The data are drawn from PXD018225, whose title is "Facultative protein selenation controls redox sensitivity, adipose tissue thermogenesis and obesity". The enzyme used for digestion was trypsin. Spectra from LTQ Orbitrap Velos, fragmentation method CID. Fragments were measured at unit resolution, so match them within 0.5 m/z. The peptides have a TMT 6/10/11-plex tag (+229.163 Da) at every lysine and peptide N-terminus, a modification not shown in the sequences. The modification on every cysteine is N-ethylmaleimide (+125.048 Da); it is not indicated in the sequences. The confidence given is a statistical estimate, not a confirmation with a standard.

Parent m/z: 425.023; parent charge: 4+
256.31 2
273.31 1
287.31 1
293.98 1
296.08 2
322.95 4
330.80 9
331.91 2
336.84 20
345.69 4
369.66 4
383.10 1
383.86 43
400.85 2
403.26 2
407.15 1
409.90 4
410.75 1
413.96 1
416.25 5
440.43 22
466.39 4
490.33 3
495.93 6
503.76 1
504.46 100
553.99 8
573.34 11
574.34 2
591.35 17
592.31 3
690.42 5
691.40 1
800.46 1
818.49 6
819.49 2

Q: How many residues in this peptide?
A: 10 residues.

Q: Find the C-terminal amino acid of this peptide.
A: It is arginine (R).

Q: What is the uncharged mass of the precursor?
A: By the relation M = (m/z − 1.00728) × 4, M is 1696.063 Da.

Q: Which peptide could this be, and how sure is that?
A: LFTVQIPHKR - 0.99

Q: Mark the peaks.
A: 336.84 -> y6(3+), 383.86 -> y4(2+), 400.85 -> b5-H2O(2+), 409.90 -> b5(2+), 440.43 -> y5(2+), 466.39 -> b6(2+), 490.33 -> b2, 504.46 -> y6(2+), 553.99 -> y7(2+), 573.34 -> b3-H2O, 574.34 -> b3-H2O isotope, 591.35 -> b3, 592.31 -> b3 isotope, 690.42 -> b4, 691.40 -> b4 isotope, 818.49 -> b5, 819.49 -> b5 isotope

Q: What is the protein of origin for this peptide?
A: Guanine nucleotide-exchange factor SEC12 (Preb, Q9WUQ2), residues 264 to 273.

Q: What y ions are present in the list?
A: y4, y5, y6 and y7.

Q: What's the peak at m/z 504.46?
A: For m/z 504.46, the assignment is y6(2+): the last 6 residues (QIPHKR), charge 2+.

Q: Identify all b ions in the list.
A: b2, b3, b4, b5 and b6.